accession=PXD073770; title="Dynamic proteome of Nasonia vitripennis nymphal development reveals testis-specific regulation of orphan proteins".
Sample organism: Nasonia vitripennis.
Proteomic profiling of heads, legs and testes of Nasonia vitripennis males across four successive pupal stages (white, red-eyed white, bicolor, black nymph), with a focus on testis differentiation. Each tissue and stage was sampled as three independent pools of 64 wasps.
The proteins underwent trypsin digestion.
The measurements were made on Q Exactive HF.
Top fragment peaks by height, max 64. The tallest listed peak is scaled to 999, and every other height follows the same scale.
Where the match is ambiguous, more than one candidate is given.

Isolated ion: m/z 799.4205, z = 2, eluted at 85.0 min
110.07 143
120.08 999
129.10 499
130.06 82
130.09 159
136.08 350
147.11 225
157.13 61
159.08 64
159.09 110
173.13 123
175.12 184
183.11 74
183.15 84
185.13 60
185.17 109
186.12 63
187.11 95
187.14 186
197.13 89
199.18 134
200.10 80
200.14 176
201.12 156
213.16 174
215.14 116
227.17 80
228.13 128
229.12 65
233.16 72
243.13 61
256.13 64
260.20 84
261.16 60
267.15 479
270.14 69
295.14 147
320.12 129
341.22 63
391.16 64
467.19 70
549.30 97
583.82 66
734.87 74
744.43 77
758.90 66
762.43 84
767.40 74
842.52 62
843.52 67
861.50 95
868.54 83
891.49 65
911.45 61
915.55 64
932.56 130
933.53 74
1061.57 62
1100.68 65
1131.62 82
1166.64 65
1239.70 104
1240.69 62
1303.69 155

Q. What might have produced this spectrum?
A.
1. FFGDAQAVM(+15.99)ELLLK | 99%

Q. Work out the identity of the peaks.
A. 120.08 = F immonium | 129.10 = y1-H2O | 267.15 = a2 | 147.11 = y1 | 130.09 = y1-NH3 | 1303.69 = y12 | 295.14 = b2 | 932.56 = y8 | 320.12 = internal-FGD | 861.50 = y7 | 762.43 = y6 | 260.20 = y2 | 868.54 = y8-CH4SO | 1131.62 = y10 | 744.43 = y6-H2O | 467.19 = b4 | 843.52 = y7-H2O | 391.16 = internal-FGDA

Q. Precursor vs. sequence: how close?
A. From the calculated m/z, 799.4184, an error of +2.7 ppm follows.

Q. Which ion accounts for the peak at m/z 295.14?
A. The signal at m/z 295.14 corresponds to b2, namely the first 2 residues (FF), charge 1+.